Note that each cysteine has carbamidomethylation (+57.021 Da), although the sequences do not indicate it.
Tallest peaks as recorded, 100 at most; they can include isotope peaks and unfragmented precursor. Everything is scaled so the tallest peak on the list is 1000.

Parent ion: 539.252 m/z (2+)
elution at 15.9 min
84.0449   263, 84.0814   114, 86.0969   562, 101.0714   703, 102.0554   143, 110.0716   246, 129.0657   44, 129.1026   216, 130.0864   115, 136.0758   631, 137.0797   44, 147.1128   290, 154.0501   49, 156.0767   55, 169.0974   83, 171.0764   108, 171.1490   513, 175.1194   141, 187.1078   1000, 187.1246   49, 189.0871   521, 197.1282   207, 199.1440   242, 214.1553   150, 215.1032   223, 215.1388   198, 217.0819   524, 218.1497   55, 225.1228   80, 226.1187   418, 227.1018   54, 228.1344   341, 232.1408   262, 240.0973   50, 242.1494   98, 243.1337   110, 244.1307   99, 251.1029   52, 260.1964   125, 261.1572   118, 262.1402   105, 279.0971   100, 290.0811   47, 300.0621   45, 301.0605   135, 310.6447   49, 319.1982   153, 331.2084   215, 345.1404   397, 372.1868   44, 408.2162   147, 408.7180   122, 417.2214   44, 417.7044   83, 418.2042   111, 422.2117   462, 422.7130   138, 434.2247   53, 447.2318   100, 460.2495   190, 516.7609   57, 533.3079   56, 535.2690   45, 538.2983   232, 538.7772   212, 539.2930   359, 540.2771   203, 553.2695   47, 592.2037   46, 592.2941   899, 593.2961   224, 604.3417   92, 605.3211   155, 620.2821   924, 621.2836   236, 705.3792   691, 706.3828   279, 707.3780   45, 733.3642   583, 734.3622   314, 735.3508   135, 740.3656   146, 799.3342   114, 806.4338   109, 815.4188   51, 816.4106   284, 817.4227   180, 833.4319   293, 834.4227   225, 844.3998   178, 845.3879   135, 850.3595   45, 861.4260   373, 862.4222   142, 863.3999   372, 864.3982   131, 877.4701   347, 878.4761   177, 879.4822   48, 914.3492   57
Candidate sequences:
1. SEQICEVGR (almost certain, 99%)
Formula: C42H72N14O17S
Monoisotopic mass: 1076.4921 Da
Bonds covered: 7 of 8
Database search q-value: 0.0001
From protein: Karst (NEZAVI_LOCUS11437, A0A9P0MU59)
Location: 567-575
Protein's organism: Nezara viridula
Observed mass: 1076.489 Da
Annotation:
ion	m/z
imm. E-H2O	84.0449
imm. L/I	86.0969
imm. Q	101.0714
imm. E	102.0554
y1	175.1194
a2	189.0871
b2	217.0819
y2	232.1408
y5²⁺	310.6447
y3	331.2084
b3	345.1404
y7-H2O²⁺	422.2117
y7-H2O²⁺ isotope	422.7130
y4	460.2495
y5	620.2821
y5 isotope	621.2836
y6	733.3642
y6 isotope	734.3622
y7-NH3	844.3998
y7	861.4260
y7 isotope	862.4222
Further peaks fit a co-eluting peptide: GSVQLGTDTAK (2+), giving y1 147.1128, y2 218.1497, b3 244.1307, y3 319.1982, b4 372.1868, y4 434.2247, y5 535.2690, y6 592.2941, y7 705.3792, y8 833.4319

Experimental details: The origin of the sample is Nezara viridula. Sample details: material: salivary glands; sex and stage: mature female; extract: soluble protein extract, trypsin digest. enzyme=trypsin. Measured on Q Exactive Plus.